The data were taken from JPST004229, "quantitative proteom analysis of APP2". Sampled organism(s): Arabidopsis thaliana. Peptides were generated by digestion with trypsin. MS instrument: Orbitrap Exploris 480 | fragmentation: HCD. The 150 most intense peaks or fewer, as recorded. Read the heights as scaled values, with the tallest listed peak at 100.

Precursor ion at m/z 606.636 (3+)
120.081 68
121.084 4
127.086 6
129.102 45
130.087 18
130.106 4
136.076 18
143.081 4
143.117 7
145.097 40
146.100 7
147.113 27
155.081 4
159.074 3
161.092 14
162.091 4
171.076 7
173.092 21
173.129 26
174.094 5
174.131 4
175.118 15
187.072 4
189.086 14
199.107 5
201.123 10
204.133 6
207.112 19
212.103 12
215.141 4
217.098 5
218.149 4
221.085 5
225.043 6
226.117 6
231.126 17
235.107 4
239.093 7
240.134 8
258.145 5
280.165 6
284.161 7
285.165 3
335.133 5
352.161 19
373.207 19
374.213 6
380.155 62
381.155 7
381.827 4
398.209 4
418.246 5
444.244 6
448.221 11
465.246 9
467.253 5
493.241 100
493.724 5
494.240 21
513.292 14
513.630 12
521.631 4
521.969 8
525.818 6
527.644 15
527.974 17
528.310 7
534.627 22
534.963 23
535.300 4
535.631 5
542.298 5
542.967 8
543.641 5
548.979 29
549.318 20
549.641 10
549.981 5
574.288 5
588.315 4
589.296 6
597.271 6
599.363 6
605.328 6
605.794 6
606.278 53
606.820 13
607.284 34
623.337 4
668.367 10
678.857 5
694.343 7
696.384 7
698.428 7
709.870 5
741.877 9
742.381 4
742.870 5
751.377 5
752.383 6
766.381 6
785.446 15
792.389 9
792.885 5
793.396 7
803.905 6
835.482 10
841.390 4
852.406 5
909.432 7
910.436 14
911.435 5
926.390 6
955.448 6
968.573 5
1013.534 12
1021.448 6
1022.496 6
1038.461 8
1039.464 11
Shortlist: {"FSTGNM[+15.9949]DTLHVRPQAK": "good"}
Chemical formula: C77H124N24O25S
Theoretical neutral mass: 1816.8890 Da
Intensity explained: 18%
Bonds covered: 7 of 15
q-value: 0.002
Precursor neutral mass: 1816.886 Da
Assigned peaks:
mz,ion
147.113,y1
218.149,y2
599.363,y5
698.428,y6
835.482,y7
418.246,y7++
741.877,y13++
235.107,b2
129.102,y1-H2O
130.087,y1-NH3
201.123,y2-NH3
217.098,b2-H2O
207.112,a2
120.081,imm F
121.084,imm F iso1
130.106,y1-H2O iso1
742.381,y13++ iso1